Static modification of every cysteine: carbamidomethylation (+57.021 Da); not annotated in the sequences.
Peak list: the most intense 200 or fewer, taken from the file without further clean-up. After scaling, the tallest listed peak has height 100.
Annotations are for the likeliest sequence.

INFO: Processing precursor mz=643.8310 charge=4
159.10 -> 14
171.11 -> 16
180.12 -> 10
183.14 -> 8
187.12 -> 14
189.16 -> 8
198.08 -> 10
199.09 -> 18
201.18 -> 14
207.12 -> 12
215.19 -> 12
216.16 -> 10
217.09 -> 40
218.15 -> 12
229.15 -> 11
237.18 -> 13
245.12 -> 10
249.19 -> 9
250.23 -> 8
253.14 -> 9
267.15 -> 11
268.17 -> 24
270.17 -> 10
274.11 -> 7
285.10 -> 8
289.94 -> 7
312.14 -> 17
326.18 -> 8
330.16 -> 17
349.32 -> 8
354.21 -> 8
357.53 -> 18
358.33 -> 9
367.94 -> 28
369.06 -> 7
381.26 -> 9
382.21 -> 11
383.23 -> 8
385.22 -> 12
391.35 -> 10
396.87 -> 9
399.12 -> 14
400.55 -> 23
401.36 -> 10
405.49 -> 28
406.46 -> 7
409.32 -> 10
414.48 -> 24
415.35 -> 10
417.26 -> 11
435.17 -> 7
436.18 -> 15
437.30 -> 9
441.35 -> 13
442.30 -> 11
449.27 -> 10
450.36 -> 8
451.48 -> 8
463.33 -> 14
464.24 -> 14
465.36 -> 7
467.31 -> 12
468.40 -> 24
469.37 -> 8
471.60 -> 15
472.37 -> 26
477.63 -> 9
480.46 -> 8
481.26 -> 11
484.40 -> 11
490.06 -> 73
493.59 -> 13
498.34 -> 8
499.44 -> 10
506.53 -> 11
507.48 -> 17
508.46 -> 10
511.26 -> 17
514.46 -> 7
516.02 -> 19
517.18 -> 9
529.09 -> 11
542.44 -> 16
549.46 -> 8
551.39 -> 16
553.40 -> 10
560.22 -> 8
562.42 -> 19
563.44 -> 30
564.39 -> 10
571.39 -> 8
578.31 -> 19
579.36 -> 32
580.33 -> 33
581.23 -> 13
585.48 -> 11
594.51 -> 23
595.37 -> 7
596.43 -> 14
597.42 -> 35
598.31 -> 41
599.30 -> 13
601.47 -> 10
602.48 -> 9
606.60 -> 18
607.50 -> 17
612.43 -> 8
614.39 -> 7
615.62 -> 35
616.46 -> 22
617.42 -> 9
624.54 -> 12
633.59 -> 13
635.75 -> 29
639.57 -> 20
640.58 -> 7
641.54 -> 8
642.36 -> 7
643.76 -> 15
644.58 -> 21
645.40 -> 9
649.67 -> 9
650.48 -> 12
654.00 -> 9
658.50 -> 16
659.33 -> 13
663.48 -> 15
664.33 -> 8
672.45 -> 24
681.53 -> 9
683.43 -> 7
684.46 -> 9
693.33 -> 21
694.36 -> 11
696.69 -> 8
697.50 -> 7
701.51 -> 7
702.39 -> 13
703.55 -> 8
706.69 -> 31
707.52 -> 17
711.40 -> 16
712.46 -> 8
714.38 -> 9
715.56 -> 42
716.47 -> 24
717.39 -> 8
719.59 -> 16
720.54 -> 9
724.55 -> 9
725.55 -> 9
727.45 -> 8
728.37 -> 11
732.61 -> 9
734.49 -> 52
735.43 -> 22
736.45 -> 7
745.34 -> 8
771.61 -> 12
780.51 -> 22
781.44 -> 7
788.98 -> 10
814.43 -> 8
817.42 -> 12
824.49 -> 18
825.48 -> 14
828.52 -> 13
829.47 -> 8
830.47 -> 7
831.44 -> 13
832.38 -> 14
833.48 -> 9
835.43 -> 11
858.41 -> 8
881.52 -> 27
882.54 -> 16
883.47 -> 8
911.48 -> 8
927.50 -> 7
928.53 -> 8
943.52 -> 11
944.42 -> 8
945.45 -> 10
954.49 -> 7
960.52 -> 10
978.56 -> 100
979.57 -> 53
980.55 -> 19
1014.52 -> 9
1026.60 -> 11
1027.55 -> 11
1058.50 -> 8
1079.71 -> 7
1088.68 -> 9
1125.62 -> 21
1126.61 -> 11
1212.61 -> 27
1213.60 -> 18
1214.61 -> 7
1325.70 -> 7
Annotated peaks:
  268.17 y2
  381.26 y3
  468.40 y4
  597.42 y5
  734.49 y6
  881.52 y7
  978.56 y8
  490.06 y8 2+
  1125.62 y9
  1212.61 y10
  1325.70 y11
  663.48 y11 2+
  771.61 y13 2+
  481.26 b4
  960.52 b8
  624.54 b11 2+
  724.55 b13 2+
  580.33 y5-NH3
  198.08 b2-H2O
  199.09 b2-NH3
  326.18 b3-H2O
  714.38 b6-H2O
  1014.52 b9-NH3
  715.56 b13-H2O 2+
  469.37 y4 iso1
  581.23 y5-NH3 iso1
  735.43 y6 iso1
  882.54 y7 iso1
  979.57 y8 iso1
  1126.61 y9 iso1
  1213.60 y10 iso1
Peptide: QSQHDK[Label:13C(6)15N(2)]IDASELSFPFHESILK[Label:13C(6)15N(2)] (secure, 99%)
Modified residues: a heavy SILAC label on K6 and a heavy SILAC label on K22
Theoretical neutral mass: 2571.2940 Da
Mass error: +0.3 ppm
Share of listed intensity explained: 26%
Protein: Lamina-associated polypeptide 2, isoform alpha (TMPO, P42166)
Species: Homo sapiens
Order not fixed by the main ion series: Q1-H4, D5-D8, S10-E11, L21-K22

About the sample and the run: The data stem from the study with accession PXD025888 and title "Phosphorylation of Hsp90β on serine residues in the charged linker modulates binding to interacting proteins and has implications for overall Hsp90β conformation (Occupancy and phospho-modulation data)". The origin of the sample is Homo sapiens. Run on Orbitrap Fusion. MS2 resolution: low (0.5 m/z tolerance).